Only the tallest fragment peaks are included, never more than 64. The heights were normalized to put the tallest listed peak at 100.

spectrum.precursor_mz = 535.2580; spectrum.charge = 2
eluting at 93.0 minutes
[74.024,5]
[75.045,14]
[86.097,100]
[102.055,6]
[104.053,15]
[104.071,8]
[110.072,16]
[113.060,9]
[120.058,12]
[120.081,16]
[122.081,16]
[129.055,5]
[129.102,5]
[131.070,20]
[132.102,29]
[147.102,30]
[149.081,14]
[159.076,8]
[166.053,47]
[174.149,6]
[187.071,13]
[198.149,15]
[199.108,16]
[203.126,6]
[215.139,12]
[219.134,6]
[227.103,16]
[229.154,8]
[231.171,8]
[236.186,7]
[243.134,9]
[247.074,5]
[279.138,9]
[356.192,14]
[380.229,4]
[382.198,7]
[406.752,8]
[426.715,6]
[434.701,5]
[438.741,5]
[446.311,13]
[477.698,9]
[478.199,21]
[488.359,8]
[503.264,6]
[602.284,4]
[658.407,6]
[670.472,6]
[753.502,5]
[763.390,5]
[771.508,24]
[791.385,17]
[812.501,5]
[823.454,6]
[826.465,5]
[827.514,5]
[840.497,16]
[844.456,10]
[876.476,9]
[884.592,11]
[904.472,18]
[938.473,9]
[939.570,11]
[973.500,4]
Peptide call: MDLRQFLM[Oxidation]
Estimated confidence: likely
Observed mass: 1068.501 Da
What each peak is: y1 = 166.05 | y2 = 279.14 | y6 = 823.45 | y7 = 938.47 | b2 = 247.07 | b6 = 791.39 | b7 = 904.47 | y1-CH4SO = 102.06 | y2-CH4SO = 215.14 | a6 = 763.39 | a7 = 876.48 | parent-CH4SO++ = 503.26 | imm L/I = 86.10 | imm M = 104.05 | imm F = 120.08

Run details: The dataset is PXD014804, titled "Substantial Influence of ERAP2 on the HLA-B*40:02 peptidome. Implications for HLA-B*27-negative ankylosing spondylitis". Sample species: Homo sapiens. Digestion protocol: none (no protease). Spectra were recorded on Q Exactive using HCD fragmentation.